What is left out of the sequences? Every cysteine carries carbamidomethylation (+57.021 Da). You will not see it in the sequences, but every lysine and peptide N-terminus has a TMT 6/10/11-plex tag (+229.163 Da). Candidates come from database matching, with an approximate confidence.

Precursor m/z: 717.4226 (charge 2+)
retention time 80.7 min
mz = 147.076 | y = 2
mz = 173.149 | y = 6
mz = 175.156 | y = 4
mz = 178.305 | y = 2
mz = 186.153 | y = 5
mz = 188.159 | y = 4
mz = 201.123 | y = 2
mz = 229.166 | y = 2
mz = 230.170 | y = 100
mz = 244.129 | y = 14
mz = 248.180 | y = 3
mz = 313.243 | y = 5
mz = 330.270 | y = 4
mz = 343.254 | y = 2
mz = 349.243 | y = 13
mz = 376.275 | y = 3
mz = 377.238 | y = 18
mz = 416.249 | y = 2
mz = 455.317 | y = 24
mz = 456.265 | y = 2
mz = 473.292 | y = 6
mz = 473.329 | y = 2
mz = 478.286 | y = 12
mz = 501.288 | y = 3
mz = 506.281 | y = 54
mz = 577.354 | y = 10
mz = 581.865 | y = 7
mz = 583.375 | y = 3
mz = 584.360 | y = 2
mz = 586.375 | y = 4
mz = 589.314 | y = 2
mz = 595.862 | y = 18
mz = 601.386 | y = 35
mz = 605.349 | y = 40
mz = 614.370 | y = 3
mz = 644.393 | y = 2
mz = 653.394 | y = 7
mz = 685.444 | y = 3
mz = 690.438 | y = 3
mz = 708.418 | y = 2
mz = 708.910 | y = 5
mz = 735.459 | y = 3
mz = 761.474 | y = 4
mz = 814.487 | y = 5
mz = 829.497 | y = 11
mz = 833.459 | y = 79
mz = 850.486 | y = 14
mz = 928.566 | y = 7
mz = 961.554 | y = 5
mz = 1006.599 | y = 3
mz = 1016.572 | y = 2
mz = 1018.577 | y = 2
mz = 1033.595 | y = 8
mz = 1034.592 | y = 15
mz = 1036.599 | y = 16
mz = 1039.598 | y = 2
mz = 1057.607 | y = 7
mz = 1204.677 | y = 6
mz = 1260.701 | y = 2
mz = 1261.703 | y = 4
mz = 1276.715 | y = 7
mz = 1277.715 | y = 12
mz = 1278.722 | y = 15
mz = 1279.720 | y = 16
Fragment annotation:
ion	m/z
y1	147.08
y2	244.13
y3	601.39
y5	829.50
y6	928.57
y7	1057.61
b1	377.24
b2	506.28
b3	605.35
b5	833.46
b6^2	595.86
b7^2	644.39
y3-H2O	583.38
y3-NH3	584.36
y7-H2O	1039.60
a1	349.24
a2	478.29
a3	577.35
parent-H2O^2	708.42
parent-NH3^2	708.91
int KP	455.32
int DK	473.29
int IDK	586.38
int VIDK	685.44
cleaved tag	230.17
Putative peptide: FEVIDKPQ
Match probability: 99%
Other candidates: -
PTMs: only the fixed ones; Molecular formula: C61[13C]8H110N12[15N]2O18; Calculated mass: 1432.8332 Da; Error: -1.8 ppm; Matched intensity: 69%; Cleavages seen: 6 of 7; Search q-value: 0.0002; Observed mass: 1432.831 Da; Specificity: one end was not made by the enzyme; Stretches of unproven order: I4-D5

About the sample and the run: The sample analysed here came from Mus musculus. Sample details: material: jejunal tissue. The sample was digested using trypsin. The peptide ions were fragmented by HCD; the mass spectrometer was Orbitrap Fusion Lumos.